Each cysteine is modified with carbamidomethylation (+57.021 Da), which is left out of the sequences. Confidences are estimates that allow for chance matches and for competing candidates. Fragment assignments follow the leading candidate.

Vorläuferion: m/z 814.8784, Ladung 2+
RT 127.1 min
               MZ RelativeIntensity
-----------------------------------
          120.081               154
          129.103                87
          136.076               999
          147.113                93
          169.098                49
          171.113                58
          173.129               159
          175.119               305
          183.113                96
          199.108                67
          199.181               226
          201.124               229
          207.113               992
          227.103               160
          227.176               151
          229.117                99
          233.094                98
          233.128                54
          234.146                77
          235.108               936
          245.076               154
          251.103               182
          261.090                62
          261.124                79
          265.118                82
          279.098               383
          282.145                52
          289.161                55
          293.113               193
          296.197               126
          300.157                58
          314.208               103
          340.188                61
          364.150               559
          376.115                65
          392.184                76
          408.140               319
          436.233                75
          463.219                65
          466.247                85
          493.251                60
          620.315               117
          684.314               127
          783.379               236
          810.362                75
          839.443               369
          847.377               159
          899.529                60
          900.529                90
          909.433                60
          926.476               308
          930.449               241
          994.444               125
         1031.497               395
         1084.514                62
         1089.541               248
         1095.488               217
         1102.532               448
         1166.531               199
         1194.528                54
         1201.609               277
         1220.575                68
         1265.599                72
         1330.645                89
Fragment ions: 136.076 = immonium Y, 207.113 = a2, 235.108 = b2, 364.150 = b3, 1102.532 = y9-CH4SO, 1031.497 = y8-CH4SO, 175.119 = y1, 930.449 = y7-CH4SO, 783.379 = y6-CH4SO, 201.124 = int EV-CO, 1095.488 = y8, 1166.531 = y9, 293.113 = int YE, 847.377 = y6, 120.081 = immonium F, 684.314 = y5, 994.444 = y7, 620.315 = y5-CH4SO, 229.117 = int EV, 1330.645 = y11-CH4SO, 265.118 = int YT, 392.184 = int YEV, 436.233 = y3, 1265.599 = y10, 463.219 = b4, 171.113 = int VA, 300.157 = int EVA, 289.161 = y2, 282.145 = int EVA-H2O
Putative peptide: AYEVATFYTM[Oxidation]FNR, probability 99%
Formula: C75H105N17O22S
Calculated monoisotopic mass: 1627.7341 Da
Mass error: +5.0 ppm
Matched intensity: 61%
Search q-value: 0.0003
From protein: Probable NADH dehydrogenase [ubiquinone] flavoprotein 2, mitochondrial (nduv-2, Q20719)
Residues: 101-113
Species: Caenorhabditis elegans
Observed mass: 1627.742 Da
Residues whose order the peaks leave open: A1-Y2, T9-M10

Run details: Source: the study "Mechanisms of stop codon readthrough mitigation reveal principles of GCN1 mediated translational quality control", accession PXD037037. Organisms in this study: Caenorhabditis elegans and Homo sapiens. The peptides come from proteins digested with trypsin. Which instrument and fragmentation? Q Exactive HF and HCD.